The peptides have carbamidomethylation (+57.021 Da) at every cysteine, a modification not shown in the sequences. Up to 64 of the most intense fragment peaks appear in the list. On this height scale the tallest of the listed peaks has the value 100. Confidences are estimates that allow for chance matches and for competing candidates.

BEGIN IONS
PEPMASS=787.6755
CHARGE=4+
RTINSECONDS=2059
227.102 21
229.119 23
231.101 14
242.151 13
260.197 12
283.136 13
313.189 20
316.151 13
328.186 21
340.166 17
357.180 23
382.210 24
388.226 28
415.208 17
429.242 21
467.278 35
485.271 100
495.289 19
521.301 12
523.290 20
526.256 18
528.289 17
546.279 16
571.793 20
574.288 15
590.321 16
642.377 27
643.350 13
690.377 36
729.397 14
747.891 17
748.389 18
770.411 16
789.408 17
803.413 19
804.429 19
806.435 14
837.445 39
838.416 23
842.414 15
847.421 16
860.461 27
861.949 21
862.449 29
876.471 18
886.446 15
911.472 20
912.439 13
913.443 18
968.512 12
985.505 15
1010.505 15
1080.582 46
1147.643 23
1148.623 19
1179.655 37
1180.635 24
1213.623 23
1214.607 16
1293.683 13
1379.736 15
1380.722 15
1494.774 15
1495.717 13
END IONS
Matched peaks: 388.226 y4+, 485.271 y5+, 837.445 y9+, 1080.582 y11+, 1179.655 y12+, 590.321 y12++, 1379.736 y14+, 690.377 y14++, 1494.774 y15+, 747.891 y15++, 804.429 y16++, 861.949 y17++, 911.472 y18++, 803.413 b7+, 860.461 b8+, 571.793 b11++, 1213.623 b12+, 1380.722 b27++, 526.256 b5-NH3+, 283.136 internal PNA, 316.151 internal LDS, 328.186 internal LVD, 382.210 internal LGPN, 574.288 internal PESFL, 748.389 y15++ iso1, 862.449 y17++ iso1
Peptide candidates:
- KTPESFLGPNAALVDLDSLVSRPGPTPPGSK [highly likely, 90%]
Elemental formula: C140H227N37O45; Cleavages seen: 14 of 30; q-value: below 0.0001; Organism: Mus musculus

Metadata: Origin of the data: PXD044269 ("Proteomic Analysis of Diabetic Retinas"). In terms of species, the sample is from Mus musculus. The sample: strain: C57BL/6J; material: retina; extract: global proteome (no glycan enrichment). Proteolytic enzyme: trypsin. Spectra from LTQ Orbitrap Velos, fragmentation method HCD.